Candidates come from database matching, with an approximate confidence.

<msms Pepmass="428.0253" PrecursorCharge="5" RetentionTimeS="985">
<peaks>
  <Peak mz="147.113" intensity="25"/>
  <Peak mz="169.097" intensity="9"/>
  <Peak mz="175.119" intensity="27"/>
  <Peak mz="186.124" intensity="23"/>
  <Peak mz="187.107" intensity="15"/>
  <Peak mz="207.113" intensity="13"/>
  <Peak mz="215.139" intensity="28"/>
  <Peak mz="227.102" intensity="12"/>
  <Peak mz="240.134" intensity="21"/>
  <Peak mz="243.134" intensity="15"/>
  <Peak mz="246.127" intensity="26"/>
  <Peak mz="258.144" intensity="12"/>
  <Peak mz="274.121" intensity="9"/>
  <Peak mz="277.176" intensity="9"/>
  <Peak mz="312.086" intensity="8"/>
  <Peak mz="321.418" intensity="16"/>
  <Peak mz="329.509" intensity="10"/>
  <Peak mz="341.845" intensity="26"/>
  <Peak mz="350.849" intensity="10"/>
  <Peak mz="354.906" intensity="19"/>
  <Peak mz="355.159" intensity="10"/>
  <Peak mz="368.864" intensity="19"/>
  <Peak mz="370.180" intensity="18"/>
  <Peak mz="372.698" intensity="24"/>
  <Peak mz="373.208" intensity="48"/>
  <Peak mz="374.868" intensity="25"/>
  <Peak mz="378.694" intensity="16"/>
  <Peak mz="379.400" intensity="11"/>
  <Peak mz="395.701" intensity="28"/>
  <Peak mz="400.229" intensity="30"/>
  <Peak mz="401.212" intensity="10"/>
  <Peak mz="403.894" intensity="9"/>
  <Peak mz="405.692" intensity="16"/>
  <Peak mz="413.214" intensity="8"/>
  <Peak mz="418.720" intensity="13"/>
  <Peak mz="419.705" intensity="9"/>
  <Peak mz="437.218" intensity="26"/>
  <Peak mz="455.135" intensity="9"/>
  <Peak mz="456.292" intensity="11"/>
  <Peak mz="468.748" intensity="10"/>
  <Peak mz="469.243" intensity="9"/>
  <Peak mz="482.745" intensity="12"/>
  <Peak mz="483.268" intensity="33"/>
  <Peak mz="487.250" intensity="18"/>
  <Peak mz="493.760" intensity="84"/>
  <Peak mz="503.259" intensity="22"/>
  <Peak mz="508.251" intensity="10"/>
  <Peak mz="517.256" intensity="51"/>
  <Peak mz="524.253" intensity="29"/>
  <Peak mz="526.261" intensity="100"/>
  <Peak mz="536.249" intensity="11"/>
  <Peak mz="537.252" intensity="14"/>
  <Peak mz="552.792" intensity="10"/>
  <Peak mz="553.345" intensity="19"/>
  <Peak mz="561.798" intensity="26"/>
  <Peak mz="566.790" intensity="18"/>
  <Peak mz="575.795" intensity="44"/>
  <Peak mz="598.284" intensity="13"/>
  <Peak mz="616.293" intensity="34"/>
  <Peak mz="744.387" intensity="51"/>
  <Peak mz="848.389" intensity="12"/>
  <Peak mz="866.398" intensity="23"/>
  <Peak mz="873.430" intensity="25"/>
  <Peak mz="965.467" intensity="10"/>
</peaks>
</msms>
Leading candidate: GKTKDRDYSVLEKENPEK (99%)
Formula: C91H150N26O33
Error: +2.0 ppm
Protein: E3 ubiquitin-protein ligase RBBP6 (RBBP6, Q7Z6E9)
Protein's organism: Homo sapiens
Order not fixed by the main ion series: G1-K2, T3-D7, P16-E17
Ion assignments:
| m/z | ion |
|---|---|
| 526.261 | b9++ |
| 493.760 | y8++ |
| 744.387 | y6 |
| 517.256 | b9-H2O++ |
| 373.208 | y3 |
| 575.795 | b10++ |
| 616.293 | y5 |
| 400.229 | KDR internal |
| 215.139 | LE-CO internal |
| 437.218 | y7++ |
| 873.430 | y7 |
| 147.113 | y1 |
| 372.698 | y6++ |
| 186.124 | b2 |
| 566.790 | b10-H2O++ |
| 487.250 | y4 |
| 187.107 | y3++ |
| 243.134 | LE internal |
| 598.284 | y5-H2O |
| 227.102 | PE internal |
| 482.745 | b8++ |
| 258.144 | y2-H2O |
| 329.509 | y8+++ |
| 401.212 | b7++ |
| 169.097 | b2-NH3 |
| 469.243 | y4-H2O |

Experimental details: Source organism: Homo sapiens. Experimental condition: strain: HEK293T; material: cells. The digesting enzyme was trypsin. Fragmented using HCD.